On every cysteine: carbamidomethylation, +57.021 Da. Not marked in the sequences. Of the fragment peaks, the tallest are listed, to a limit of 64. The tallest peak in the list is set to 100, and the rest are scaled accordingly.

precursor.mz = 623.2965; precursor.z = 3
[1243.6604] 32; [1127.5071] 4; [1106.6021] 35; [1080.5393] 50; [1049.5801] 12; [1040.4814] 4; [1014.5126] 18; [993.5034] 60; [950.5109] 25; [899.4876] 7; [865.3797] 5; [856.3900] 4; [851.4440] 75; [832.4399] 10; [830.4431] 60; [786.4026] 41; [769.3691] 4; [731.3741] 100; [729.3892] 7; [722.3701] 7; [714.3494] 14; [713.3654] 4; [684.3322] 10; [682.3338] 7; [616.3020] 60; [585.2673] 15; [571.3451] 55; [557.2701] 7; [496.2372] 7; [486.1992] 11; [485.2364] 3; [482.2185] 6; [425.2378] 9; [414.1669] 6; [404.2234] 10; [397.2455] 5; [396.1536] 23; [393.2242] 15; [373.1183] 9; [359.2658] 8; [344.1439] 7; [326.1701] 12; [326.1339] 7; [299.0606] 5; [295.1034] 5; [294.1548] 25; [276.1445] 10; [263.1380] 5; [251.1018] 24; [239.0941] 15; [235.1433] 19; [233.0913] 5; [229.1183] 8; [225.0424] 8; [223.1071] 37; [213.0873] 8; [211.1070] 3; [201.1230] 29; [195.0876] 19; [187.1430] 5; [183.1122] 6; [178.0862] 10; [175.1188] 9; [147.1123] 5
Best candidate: AAQGYHISPSSSSLFCR (more likely than not, 80%)
Interpreted peaks: 175.1188: y1, 482.2185: y3, 682.3338: y5, 769.3691: y6, 856.3900: y7, 1040.4814: y9, 1127.5071: y10, 585.2673: b12-NH3++

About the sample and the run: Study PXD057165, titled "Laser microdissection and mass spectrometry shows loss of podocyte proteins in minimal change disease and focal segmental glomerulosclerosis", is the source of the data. Sample origin: Homo sapiens. Sample conditions: material: kidney glomeruli (laser-microdissected, FFPE biopsy); clinical group: membranous nephropathy. Digestion: trypsin. Instrument = Q Exactive.